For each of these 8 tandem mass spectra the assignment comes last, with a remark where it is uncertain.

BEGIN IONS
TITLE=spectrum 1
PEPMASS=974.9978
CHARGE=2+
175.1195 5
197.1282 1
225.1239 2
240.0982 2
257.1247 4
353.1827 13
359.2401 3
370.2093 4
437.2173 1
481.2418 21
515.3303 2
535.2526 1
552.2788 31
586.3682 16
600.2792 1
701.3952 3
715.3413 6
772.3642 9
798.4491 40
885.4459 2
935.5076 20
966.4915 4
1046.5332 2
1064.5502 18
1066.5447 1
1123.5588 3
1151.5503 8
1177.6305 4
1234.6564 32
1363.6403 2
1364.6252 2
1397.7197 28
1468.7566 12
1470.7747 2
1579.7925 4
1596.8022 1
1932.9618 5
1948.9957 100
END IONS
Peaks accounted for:
175.12: y1 +R
359.24: y3 +AL
1234.66: y10
715.34: b6
966.49: precursor-NH3²⁺
1949.00: precursor
Proposed peptide: EMGRLQWQLM(ox)PGFALR
Estimated confidence: 0.40

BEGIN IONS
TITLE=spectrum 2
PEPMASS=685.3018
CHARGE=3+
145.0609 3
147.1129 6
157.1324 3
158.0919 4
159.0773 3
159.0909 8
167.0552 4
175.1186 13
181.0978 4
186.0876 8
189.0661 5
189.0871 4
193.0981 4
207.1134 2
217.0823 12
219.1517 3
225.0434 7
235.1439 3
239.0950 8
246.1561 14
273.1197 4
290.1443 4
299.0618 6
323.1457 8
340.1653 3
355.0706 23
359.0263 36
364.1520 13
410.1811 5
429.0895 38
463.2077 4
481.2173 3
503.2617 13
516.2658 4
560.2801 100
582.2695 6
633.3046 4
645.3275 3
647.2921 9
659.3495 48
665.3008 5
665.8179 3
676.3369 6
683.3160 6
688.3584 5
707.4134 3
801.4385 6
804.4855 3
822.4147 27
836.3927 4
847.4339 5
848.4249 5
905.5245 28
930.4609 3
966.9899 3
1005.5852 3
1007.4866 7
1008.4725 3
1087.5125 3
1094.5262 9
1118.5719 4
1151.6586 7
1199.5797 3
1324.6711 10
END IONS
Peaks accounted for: none made
Proposed peptide: no reliable match

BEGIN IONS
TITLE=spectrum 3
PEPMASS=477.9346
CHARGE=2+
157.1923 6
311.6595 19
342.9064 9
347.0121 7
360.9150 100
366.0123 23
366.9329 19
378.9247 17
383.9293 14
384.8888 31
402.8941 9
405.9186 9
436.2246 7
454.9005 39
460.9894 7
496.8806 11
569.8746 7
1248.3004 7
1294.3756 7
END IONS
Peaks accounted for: none made
Proposed peptide: unassigned

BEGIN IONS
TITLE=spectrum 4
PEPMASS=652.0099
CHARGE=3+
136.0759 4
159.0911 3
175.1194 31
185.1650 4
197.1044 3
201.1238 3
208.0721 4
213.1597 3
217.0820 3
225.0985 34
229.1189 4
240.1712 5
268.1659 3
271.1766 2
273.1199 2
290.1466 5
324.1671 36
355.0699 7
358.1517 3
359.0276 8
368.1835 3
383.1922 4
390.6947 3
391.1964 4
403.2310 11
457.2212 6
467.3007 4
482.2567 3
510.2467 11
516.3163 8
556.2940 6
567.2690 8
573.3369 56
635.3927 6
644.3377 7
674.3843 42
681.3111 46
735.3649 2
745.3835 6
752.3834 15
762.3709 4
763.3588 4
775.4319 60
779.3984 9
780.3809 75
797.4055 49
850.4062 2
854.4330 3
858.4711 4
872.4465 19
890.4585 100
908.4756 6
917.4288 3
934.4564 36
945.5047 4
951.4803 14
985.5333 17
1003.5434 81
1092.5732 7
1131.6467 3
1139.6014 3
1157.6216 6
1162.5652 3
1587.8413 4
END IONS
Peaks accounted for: none made
Proposed peptide: no confident match

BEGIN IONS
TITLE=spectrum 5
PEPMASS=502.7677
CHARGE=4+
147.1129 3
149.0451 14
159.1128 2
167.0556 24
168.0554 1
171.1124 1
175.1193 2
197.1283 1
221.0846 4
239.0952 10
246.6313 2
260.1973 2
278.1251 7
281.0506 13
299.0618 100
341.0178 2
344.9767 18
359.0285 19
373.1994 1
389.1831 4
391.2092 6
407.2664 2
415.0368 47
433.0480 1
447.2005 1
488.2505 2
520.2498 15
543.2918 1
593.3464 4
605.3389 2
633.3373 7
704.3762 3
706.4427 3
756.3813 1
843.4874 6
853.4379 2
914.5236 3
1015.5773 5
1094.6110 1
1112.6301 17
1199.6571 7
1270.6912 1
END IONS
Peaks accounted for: none made
Proposed peptide: unknown

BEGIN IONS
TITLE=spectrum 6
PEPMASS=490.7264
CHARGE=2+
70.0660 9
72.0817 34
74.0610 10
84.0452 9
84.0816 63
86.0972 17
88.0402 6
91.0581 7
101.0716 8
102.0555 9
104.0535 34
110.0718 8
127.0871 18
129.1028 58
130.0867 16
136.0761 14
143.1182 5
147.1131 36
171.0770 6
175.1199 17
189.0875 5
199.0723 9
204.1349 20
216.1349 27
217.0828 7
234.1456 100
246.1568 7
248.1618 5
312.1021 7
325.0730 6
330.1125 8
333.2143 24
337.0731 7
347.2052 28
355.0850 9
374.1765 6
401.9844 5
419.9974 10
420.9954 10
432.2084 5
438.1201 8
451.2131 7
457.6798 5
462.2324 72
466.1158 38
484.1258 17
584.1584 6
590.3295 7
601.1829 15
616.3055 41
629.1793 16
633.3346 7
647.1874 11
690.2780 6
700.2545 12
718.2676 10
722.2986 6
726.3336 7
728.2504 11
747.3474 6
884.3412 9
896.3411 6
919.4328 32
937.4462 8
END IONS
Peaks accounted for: none made
Proposed peptide: unidentified

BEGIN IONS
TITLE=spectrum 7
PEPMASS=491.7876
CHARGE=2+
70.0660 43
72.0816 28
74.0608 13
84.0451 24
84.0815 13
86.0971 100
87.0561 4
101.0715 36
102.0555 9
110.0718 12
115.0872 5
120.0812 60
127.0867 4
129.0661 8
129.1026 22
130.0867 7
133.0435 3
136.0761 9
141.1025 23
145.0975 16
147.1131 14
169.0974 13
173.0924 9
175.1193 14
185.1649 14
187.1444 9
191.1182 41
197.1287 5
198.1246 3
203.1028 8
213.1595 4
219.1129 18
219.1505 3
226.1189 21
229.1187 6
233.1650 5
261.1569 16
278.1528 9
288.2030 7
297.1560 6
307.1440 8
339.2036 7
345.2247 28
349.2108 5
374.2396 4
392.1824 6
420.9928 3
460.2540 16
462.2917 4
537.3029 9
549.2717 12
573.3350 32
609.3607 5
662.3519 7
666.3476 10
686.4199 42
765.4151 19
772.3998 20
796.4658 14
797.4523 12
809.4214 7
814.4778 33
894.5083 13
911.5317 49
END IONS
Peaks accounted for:
175.12: y1 +R
288.20: y2 +I
345.22: y3 +G
460.25: y4 +D
573.34: y5 +I
686.42: y6 +L
814.48: y7 +Q
911.53: y8 +P
169.10: b2 +AP
297.16: b3 +Q
796.47: y7-H2O
797.45: y7-NH3
894.51: y8-NH3
141.10: a2
198.12: internal PQ-CO
226.12: internal PQ
229.12: internal ID
339.20: internal PQL
70.07: imm(P)
84.05: imm(Q-NH3)
86.10: imm(L/I)
101.07: imm(Q)
Proposed peptide: APQLIDGIR
Estimated confidence: 0.45
Not ruled out: APQLIDGLR - 0.45

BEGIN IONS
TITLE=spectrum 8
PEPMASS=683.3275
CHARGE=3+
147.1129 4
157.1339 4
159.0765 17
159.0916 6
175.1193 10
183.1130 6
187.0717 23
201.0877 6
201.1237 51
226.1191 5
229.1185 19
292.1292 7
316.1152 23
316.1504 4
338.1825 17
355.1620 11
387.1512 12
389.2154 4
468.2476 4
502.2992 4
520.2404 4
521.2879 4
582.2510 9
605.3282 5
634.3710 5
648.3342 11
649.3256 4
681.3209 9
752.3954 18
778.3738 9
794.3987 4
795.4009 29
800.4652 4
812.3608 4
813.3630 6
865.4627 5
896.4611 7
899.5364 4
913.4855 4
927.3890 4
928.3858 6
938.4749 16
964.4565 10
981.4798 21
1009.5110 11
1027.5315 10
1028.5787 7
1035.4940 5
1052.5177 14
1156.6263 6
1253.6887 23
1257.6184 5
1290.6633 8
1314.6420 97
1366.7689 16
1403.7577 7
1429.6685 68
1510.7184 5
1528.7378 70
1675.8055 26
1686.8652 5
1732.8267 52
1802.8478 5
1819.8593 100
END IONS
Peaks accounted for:
175.12: y1 +R
913.49: y8
1027.53: y9 +N
1257.62: y11 +TE
1314.64: y12 +G
1429.67: y13 +D
1528.74: y14 +V
1675.81: y15 +F
1732.83: y16 +G
1819.86: y17 +S
229.12: b2 +DL
316.15: b3 +S
520.24: b5 +GF
896.46: y8-NH3
1009.51: y9-H2O
1510.72: y14-H2O
1802.85: y17-NH3
355.16: b4-H2O
201.12: a2
159.08: internal GT
187.07: internal GE
226.12: internal PAG
292.13: internal SGF
316.12: internal GEE
387.15: internal AGEE
Proposed peptide: DLSGFVDGTENPAGEEVRR
Estimated confidence: 0.99

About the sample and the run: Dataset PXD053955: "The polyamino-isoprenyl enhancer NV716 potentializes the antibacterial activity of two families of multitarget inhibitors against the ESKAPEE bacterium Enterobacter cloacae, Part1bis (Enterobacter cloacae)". The sample was prepared from Enterobacter cloacae. Peptides were produced with trypsin as the protease. Acquisition was done on Q Exactive Plus. Peaks come from MaxQuant's processed lists, in which most multiply charged fragments are given as 1+.